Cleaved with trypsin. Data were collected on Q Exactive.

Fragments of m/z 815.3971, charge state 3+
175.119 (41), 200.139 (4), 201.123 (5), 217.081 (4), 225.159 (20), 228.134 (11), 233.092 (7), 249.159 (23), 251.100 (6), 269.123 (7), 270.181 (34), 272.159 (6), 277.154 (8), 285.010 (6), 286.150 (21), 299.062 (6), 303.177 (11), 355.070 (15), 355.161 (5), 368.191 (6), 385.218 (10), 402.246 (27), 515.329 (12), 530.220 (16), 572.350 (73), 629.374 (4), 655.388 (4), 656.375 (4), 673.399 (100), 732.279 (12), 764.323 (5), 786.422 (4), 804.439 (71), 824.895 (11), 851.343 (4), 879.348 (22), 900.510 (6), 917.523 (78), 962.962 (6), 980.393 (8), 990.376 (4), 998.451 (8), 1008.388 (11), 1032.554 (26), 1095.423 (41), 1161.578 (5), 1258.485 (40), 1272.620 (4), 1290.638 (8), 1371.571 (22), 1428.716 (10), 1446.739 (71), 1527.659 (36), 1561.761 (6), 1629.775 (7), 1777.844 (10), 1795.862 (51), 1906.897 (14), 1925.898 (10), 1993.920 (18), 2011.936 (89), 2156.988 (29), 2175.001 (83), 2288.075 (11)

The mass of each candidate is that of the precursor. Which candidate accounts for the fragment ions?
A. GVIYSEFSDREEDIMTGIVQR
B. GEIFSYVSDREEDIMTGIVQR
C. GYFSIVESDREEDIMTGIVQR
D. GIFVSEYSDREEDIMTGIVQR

The answer is A. Ion matches (b and y): 21 for A, 17 for B, 18 for C and 17 for D.

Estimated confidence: 0.99
Peaks accounted for: y1 = 175.119 | int. VQ-CO = 200.139 | int. SE = 217.081 | int. VQ = 228.134 | int. IY-CO = 249.159 | b3 = 270.181 | int. TGI = 272.159 | int. IY = 277.154 | y2-NH3 = 286.150 | y2 = 303.177 | y3-NH3 = 385.218 | y3 = 402.246 | y4 = 515.329 | int. DREE = 530.220 | y5 = 572.350 | y6-H2O = 655.388 | y6-NH3 = 656.375 | y6 = 673.399 | y7-H2O = 786.422 | y7 = 804.439 | y14²⁺ = 824.895 | y8 = 917.523 | y16²⁺ = 962.962 | b9 = 998.451 | y9 = 1032.554 | y11-H2O = 1272.620 | y11 = 1290.638 | y12-H2O = 1428.716 | y12 = 1446.739 | b13 = 1527.659 | y13 = 1561.761 | y15-H2O = 1777.844 | y15 = 1795.862 | y16-H2O = 1906.897 | y17-H2O = 1993.920 | y17 = 2011.936 | y18-H2O = 2156.988 | y18 = 2175.001 | y19 = 2288.075